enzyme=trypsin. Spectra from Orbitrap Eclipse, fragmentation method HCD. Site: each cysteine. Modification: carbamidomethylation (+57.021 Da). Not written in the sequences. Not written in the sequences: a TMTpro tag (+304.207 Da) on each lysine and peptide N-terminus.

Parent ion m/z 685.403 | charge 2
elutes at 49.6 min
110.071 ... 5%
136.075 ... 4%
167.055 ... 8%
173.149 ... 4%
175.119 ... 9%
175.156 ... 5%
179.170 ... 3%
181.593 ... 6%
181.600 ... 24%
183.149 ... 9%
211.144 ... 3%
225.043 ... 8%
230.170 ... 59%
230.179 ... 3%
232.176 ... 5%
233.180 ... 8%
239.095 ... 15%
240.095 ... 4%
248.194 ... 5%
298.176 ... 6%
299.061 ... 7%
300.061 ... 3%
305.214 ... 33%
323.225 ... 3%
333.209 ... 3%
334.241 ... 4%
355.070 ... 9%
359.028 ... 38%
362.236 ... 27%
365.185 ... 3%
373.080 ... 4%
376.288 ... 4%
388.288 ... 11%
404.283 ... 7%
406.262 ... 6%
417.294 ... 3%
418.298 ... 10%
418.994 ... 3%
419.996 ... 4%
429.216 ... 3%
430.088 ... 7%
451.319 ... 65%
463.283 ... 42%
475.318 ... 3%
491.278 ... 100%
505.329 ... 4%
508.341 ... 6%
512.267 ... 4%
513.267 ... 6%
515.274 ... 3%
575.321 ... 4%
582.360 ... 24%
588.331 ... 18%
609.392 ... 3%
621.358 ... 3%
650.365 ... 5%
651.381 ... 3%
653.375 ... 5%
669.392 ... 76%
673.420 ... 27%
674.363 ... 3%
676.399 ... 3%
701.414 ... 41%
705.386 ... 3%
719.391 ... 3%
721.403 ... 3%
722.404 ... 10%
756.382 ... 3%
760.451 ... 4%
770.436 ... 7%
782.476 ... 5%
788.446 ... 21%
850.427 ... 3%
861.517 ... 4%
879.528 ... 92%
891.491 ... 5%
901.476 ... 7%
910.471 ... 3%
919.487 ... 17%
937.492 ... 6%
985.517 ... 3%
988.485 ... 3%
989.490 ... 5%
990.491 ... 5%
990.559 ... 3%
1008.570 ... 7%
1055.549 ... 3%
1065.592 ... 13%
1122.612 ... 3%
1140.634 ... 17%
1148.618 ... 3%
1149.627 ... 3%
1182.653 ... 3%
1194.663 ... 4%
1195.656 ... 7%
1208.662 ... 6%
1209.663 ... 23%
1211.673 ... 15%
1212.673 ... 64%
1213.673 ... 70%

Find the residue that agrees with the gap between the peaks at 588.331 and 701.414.
The two peaks differ by 113.083; this matches leucine or isoleucine (L/I), residue mass 113.084.

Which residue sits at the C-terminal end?
It is lysine (K).

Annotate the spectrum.
int. PI-CO at 183.149; int. PI at 211.144; int. PIS at 298.176; intact tag at 305.214; a1+ at 334.241; b1+ at 362.236; int. PISM at 429.216; y1+ at 451.319; a2+ at 463.283; b2+ at 491.278; y2+ at 582.360; b3+ at 588.331; y3-H2O+ at 651.381; y3+ at 669.392; a4+ at 673.420; prec-H2O++ at 676.399; b4+ at 701.414; a5+ at 760.451; b5-H2O+ at 770.436; y4+ at 782.476; b5+ at 788.446; y5-H2O+ at 861.517; y5+ at 879.528; a6+ at 891.491; b6-H2O+ at 901.476; b6+ at 919.487; y6-H2O+ at 990.559; y6+ at 1008.570

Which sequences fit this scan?
GEPISMK (prob. 99%)

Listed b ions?
b1, b2, b3, b4, b5 and b6.

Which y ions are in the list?
y1, y2, y3, y4, y5 and y6.

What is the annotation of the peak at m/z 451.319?
At m/z 451.319 the ion is y1+, which denotes the last residue (K), charge 1+.

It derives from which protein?
Cytochrome P450 3A25 (Cyp3a25, O09158), residues 167 to 173.